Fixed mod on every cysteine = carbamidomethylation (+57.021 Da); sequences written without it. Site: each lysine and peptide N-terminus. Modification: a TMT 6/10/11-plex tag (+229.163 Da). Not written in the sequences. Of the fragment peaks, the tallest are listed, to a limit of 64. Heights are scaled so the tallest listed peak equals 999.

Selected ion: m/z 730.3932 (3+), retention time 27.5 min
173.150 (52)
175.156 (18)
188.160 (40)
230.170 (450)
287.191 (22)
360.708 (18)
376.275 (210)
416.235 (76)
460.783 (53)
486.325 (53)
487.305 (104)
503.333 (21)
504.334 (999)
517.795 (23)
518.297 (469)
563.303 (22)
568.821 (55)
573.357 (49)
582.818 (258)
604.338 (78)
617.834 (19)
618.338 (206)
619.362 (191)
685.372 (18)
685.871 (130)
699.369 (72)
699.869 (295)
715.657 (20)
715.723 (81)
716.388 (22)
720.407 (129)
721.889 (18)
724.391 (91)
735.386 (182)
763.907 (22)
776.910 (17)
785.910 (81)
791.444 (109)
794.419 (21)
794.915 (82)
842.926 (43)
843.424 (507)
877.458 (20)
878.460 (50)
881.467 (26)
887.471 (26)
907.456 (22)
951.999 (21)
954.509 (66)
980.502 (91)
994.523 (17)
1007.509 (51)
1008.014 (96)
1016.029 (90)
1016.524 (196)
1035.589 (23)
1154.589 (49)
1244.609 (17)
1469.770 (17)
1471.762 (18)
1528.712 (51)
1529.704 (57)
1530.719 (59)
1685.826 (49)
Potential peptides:
- GEFKDEAYATN[+0.9840]QK (99%)
Molecular formula: C89[13C]12H156N19[15N]3O31; Monoisotopic mass: 2188.1620 Da; Error: -2.0 ppm; Explained intensity: 74%; Backbone bonds with an ion: 12 of 12; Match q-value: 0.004; Observed mass: 2188.158 Da
Assigned peaks:
ion	m/z
cleaved tag	230.170
b1	287.191
y4++	360.708
y1	376.275
b2	416.235
b4++	460.783
y2-H2O	486.325
y2-NH3	487.305
y2	504.334
b5++	518.297
b3	563.303
b6++	582.818
b7++	618.338
y3	619.362
b8++	699.869
y4	720.407
parent-H2O+++	724.391
b9++	735.386
b10-H2O++	776.910
b10++	785.910
y5	791.444
b11++	843.424
y11++	887.471
b12++	907.456
y12++	951.999
y6	954.509
b5	1035.589
y8	1154.589
b9	1469.770
b11	1685.826

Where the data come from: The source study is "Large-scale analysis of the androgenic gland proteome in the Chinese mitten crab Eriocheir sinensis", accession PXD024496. The material is from Eriocheir sinensis. Proteome profiling of the androgenic gland of the Chinese mitten crab, part of a genome project that combined multiple omics to study sexual development. Androgenic gland samples from three crabs were analysed with no experimental groups. Recorded for this sample: material: androgenic gland. Digestion protease: trypsin. Setup: Q Exactive HF, HCD.